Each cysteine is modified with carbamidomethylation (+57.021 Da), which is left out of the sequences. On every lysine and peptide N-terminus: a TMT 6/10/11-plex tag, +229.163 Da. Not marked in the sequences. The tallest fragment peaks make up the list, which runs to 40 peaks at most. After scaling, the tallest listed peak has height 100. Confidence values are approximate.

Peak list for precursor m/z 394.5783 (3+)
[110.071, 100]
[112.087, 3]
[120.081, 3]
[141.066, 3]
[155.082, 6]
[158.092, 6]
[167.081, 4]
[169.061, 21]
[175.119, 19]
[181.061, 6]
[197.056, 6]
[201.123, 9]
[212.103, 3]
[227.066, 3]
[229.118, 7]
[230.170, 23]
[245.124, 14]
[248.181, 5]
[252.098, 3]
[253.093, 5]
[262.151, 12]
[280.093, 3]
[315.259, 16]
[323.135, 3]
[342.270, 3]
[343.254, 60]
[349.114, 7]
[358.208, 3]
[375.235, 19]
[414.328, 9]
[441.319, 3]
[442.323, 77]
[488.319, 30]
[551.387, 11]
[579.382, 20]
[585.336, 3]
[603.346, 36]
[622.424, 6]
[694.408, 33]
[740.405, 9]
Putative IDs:
1. IVHDLISR (confidence 99%)
Mods: only the fixed ones; Chemical formula: C50[13C]4H93N14[15N]O14; Precursor mass error: -0.0 ppm; Cleavages seen: 7 of 7; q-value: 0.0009; Protein: MMS19 nucleotide excision repair protein homolog (MMS19, Q96T76); Taxon: Homo sapiens; Observed mass: 1180.713 Da
Fragment ions: 110.07 = imm(H) | 112.09 = imm(R-NH3) | 158.09 = y1-NH3 | 175.12 = y1 | 201.12 = int. IS | 229.12 = int. DL | 230.17 = cleaved tag | 245.12 = y2-NH3 | 253.09 = int. HD | 262.15 = y2 | 315.26 = a1 | 343.25 = b1 | 358.21 = y3-NH3 | 375.24 = y3 | 414.33 = a2 | 442.32 = b2 | 488.32 = y4 | 551.39 = a3 | 579.38 = b3 | 585.34 = y5-H2O | 603.35 = y5 | 694.41 = b4 | 740.41 = y6

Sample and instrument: The specimen is from Homo sapiens. Digest: trypsin. The instrument was Q Exactive HF-X. Processing: isotope clusters collapsed and converted to charge 1; other peaks left as measured.